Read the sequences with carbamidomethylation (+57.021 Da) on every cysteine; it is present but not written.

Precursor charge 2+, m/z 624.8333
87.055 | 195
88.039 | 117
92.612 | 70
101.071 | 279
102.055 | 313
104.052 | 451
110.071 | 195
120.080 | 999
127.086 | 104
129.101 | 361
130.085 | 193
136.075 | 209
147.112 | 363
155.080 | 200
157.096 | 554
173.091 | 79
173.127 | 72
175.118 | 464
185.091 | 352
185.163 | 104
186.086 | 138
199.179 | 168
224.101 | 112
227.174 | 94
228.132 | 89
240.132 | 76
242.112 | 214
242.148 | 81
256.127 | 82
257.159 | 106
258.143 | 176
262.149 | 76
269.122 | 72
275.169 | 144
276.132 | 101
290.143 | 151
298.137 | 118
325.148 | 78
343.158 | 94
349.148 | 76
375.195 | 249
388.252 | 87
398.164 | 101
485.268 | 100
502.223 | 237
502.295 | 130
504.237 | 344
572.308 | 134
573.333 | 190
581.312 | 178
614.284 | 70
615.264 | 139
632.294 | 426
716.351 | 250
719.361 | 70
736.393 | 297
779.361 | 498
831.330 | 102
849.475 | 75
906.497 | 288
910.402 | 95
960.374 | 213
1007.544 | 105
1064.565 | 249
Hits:
1) SPGTGLYANLQK (99%)
Precursor error: +0.8 ppm
Explained intensity: 44%
Bond coverage: 11 of 11
Measured neutral mass: 1247.652 Da
Order not fixed by the main ion series: none
Fragment matches: 87.055: N immonium, 101.071: Q immonium, 129.101: y1-18, 130.085: y1-17, 136.075: Y immonium, 147.112: y1, 157.096: a2, 185.091: b2, 224.101: b3-18, 242.112: b3, 256.127: int(PGT), 257.159: y2-18, 258.143: y2-17, 275.169: y2, 325.148: b4-18, 343.158: b4, 349.148: int(YAN), 388.252: y3, 485.268: y4-17, 502.295: y4, 572.308: y11-18(2+), 573.333: y5, 581.312: y11(2+), 719.361: y6-17, 736.393: y6, 849.475: y7, 906.497: y8, 1007.544: y9, 1064.565: y10

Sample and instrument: Species of origin: Sparus aurata. The digestion used trypsin. Recorded on Q Exactive.